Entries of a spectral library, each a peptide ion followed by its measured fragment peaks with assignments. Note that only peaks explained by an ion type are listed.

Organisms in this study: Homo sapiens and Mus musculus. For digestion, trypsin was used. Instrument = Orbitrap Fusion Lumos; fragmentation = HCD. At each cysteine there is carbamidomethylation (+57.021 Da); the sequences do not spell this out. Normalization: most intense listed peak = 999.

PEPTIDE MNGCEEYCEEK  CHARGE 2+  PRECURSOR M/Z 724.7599
147.113 ... 80 <y1>
172.072 ... 49 <int. NG>
218.059 ... 50 <int. GC>
218.096 ... 46 <a2>
229.064 ... 168 <b2-NH3>
246.091 ... 297 <b2>
258.145 ... 72 <y2-H2O>
259.092 ... 28 <int. EE>
276.155 ... 125 <y2>
285.102 ... 37 <b3-H2O>
286.086 ... 38 <b3-NH3>
290.081 ... 48 <int. CE>
303.112 ... 303 <b3>
332.102 ... 48 <int. NGC>
387.187 ... 91 <y3-H2O>
405.198 ... 99 <y3>
419.123 ... 71 <int. CEE>
435.145 ... 24 <a4>
446.117 ... 37 <b4-NH3>
453.144 ... 37 <int. EYC>
463.142 ... 28 <b4>
476.144 ... 23 <int. GCEE>
547.218 ... 28 <y4-H2O>
564.701 ... 26 <y8-H2O++>
565.229 ... 348 <y4>
573.707 ... 50 <y8++>
575.158 ... 31 <b5-NH3>
582.186 ... 52 <int. CEEY>
602.217 ... 22 <y9++>
659.240 ... 36 <y10++>
704.203 ... 32 <b6-NH3>
715.755 ... 87 <p-H2O++>
728.292 ... 461 <y5>
839.322 ... 74 <y6-H2O>
857.333 ... 452 <y6>
867.266 ... 23 <b7-NH3>
968.365 ... 156 <y7-H2O>
986.376 ... 615 <y7>
1129.381 ... 21 <y8-NH3>
1146.406 ... 257 <y8>
1185.417 ... 32 <y9-H2O>
1203.427 ... 999 <y9>
1300.443 ... 117 <y10-NH3>
1317.470 ... 276 <y10>
Match confidence: confident, 99%

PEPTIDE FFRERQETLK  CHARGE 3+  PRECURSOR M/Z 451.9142
147.113 ... 361 <y1>
260.197 ... 44 <y2>
267.150 ... 78 <a2>
361.245 ... 40 <y3>
368.698 ... 71 <b5++>
387.727 ... 30 <y6++>
432.728 ... 43 <b6++>
445.911 ... 62 <p-H2O+++>
446.240 ... 114 <p-NH3+++>
488.736 ... 44 <b7-NH3++>
497.249 ... 559 <b7++>
521.786 ... 92 <y8-NH3++>
538.768 ... 285 <b8-H2O++>
547.773 ... 999 <b8++>
580.289 ... 44 <b4>
603.832 ... 30 <y9++>
604.315 ... 720 <b9++>
976.462 ... 41 <b7-NH3>
1077.511 ... 51 <b8-NH3>
1094.537 ... 23 <b8>
Match confidence: confident, 99%